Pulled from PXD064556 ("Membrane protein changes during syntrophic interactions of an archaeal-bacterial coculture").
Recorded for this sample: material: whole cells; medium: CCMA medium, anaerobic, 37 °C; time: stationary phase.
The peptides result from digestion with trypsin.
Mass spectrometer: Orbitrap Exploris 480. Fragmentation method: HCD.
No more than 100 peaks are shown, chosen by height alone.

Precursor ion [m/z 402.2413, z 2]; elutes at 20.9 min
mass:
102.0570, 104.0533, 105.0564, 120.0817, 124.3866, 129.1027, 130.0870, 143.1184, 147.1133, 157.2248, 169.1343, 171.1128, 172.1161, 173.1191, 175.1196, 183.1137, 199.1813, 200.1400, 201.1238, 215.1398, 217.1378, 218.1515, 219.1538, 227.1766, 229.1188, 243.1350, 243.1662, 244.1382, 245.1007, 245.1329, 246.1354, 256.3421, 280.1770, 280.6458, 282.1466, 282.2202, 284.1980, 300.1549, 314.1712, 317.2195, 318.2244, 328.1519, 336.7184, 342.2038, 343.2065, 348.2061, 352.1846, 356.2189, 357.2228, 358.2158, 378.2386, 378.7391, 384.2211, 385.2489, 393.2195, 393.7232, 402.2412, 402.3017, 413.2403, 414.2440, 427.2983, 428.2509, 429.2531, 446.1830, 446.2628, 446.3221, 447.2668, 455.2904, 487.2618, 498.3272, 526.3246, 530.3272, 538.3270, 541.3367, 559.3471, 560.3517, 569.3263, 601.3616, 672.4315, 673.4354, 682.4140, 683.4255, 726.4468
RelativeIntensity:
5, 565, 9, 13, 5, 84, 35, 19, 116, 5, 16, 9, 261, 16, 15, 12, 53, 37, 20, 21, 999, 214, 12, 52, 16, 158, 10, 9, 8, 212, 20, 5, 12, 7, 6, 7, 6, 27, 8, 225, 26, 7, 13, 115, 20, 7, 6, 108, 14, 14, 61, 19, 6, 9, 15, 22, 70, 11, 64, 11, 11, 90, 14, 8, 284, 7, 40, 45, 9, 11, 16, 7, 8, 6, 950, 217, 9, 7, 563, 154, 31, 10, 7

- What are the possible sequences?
  MLIEVAK
Estimated probability: 0.99

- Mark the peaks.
  104.0533 M immonium, 105.0564 M immonium isotope, 129.1027 y1-H2O, 130.0870 y1-NH3, 143.1184 int(VA-CO), 147.1133 y1, 171.1128 int(VA), 199.1813 int(LI-CO), 200.1400 y2-H2O, 201.1238 y2-NH3, 215.1398 int(IE-CO), 217.1378 a2, 218.1515 y2, 219.1538 y2 isotope, 227.1766 int(LI), 229.1188 int(EV), 243.1350 int(IE), 244.1382 int(IE) isotope, 245.1329 b2, 246.1354 b2 isotope, 280.1770 y5²⁺, 282.1466 int(EVA-H2O), 300.1549 int(EVA), 317.2195 y3, 318.2244 y3 isotope, 336.7184 y6²⁺, 342.2038 int(IEV), 343.2065 int(IEV) isotope, 356.2189 int(LIE), 357.2228 int(LIE) isotope, 358.2158 b3, 393.7232 prec-NH3²⁺, 402.2412 prec²⁺, 413.2403 int(IEVA), 414.2440 int(IEVA) isotope, 428.2509 y4-H2O, 429.2531 y4-H2O isotope, 446.2628 y4, 447.2668 y4 isotope, 455.2904 int(LIEV), 487.2618 b4, 541.3367 y5-H2O, 559.3471 y5, 560.3517 y5 isotope, 672.4315 y6, 673.4354 y6 isotope

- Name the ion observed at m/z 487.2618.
  The m/z 487.2618 peak is b4, meaning the first 4 residues (MLIE), charge 1+.

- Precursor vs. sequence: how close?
  From the calculated m/z, 402.2384, an error of +7.2 ppm follows.

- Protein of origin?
  Thermosome subunit (H0S71_04300, A0A7J9S155, Methanococcus maripaludis), residues 77 to 83 (other genes whose proteins hold it: 3).

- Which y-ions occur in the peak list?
  y1, y2, y3, y4, y5 and y6.